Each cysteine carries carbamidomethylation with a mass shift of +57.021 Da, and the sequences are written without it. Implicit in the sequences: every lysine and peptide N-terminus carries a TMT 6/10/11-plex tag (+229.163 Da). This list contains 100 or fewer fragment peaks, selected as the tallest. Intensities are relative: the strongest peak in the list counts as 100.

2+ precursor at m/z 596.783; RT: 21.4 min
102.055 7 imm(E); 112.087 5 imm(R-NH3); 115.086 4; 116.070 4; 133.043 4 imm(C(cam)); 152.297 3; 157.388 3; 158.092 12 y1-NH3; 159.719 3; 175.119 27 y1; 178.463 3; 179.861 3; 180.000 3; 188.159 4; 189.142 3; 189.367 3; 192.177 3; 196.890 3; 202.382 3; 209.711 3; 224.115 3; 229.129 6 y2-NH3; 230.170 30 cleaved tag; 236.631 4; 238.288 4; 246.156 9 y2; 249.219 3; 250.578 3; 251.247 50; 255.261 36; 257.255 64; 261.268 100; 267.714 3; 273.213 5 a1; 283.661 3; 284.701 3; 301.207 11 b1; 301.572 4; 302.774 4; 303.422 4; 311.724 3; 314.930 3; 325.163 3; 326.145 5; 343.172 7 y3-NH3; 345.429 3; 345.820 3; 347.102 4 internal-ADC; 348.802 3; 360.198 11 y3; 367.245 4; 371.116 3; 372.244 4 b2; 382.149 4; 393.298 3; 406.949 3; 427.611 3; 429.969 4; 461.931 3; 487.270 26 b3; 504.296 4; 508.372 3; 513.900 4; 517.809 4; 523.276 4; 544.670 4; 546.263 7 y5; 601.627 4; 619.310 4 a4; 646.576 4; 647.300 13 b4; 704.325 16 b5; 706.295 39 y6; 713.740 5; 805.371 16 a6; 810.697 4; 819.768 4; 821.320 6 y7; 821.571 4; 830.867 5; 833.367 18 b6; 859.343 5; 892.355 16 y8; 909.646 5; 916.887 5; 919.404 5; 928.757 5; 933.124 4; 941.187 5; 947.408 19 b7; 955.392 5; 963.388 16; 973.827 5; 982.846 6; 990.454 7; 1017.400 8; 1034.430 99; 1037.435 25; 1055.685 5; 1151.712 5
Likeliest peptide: AADCGENAR - 99%
Molecular formula: C43[13C]4H78N15[15N]O18S
Cleavages seen: 8 of 8
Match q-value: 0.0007
Source protein: Uncharacterized protein (MGAL_10B050336, A0A8B6D441)
Protein's organism: Mytilus galloprovincialis
Observed mass: 1191.551 Da
Residues the ladder does not order: none

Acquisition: Origin (species): Mytilus galloprovincialis. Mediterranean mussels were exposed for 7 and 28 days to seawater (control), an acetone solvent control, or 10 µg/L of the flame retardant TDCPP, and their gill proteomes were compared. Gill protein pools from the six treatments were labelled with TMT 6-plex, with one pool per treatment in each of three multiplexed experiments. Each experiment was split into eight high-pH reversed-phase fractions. Conditions of this sample: run type: fraction series; material: gills; mixed conditions: control, solvent control (acetone) and TDCPP 10 µg/L at 7 and 28 days; extract: high pH reversed-phase peptide fraction; fraction: fraction 1. The digesting enzyme was trypsin. Data were collected on LTQ Orbitrap Elite.